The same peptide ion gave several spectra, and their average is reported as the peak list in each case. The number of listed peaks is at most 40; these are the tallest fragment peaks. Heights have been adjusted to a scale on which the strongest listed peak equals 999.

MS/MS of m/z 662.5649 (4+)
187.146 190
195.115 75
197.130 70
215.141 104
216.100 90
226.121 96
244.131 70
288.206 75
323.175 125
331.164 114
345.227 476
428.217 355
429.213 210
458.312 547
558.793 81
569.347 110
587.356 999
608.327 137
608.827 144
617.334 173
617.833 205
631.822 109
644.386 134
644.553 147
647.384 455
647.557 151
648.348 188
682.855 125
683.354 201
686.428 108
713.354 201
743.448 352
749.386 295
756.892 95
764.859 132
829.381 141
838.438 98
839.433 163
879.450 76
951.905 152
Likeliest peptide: TLKKVEDEDFGYC(cam)ESCGVEIGIR (90%)
Modifications: carbamidomethylation on C13
Theoretical neutral mass: 2646.2306 Da
Protein: RNA polymerase-binding transcription factor DksA (dksA, P0ABS1)
Protein positions: 102-124
Organism: Escherichia coli
Order not shown by the fragments: T1-L2, K3-G11, C13-C16, I22-R23
Peak identities: 187.15 -> a2, 197.13 -> b2-H2O, 215.14 -> b2, 288.21 -> y2, 345.23 -> y3, 458.31 -> y4, 569.35 -> y5-H2O, 587.36 -> y5, 631.82 -> b11++, 686.43 -> y6, 713.35 -> b12++, 743.45 -> y7

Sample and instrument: The specimen is from Escherichia coli. Fragmented by HCD.